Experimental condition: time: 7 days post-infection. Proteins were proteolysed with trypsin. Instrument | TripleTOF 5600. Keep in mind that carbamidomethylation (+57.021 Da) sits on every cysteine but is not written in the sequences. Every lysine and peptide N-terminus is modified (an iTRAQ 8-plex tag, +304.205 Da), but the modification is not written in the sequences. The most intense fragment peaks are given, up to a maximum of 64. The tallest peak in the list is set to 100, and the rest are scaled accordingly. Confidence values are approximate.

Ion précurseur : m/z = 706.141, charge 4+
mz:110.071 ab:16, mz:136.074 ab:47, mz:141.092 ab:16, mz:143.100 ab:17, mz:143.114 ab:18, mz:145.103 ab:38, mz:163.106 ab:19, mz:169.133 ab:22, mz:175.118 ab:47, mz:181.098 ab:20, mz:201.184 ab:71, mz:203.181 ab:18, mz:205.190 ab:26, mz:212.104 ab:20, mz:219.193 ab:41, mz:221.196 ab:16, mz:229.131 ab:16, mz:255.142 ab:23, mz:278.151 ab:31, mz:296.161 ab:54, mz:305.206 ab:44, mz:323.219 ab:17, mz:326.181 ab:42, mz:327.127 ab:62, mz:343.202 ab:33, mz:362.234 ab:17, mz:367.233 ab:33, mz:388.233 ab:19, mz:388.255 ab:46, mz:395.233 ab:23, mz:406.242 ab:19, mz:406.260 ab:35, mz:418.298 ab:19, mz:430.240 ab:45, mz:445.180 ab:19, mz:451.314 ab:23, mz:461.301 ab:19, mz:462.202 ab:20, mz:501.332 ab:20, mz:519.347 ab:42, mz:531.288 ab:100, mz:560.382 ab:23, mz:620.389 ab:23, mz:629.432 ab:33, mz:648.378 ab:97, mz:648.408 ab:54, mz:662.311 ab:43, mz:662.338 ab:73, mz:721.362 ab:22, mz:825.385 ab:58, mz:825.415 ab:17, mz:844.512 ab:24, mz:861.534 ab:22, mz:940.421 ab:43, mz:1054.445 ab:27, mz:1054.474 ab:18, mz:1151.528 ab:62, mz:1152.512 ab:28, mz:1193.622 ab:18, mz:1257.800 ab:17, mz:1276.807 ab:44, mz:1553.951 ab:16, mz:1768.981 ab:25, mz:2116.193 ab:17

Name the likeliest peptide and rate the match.
TLEPVKPPTVPNDYMTSPAR
P(correct): 0.99
Next best: none

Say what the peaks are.
136.074,Imm-Y
175.118,y1
212.104,internal-PN
229.131,y2-NH3
278.151,internal-PPT-H2O
296.161,internal-PPT
326.181,y3-NH3
327.127,internal-PND
343.202,y3
406.260,b1
430.240,y4
462.202,y8-NH3 2+
501.332,b2-H2O
519.347,b2
531.288,y5
620.389,a3
629.432,internal-PVK
648.378,b3
662.338,y6
825.385,y7
844.512,b5
940.421,y8
1054.474,y9
1151.528,y10
1276.807,b6
1553.951,b9-H2O

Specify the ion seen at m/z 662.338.
At m/z 662.338: y6, corresponding to the last 6 residues (MTSPAR), charge 1+.

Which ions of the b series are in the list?
b1, b2, b3, b5 and b6.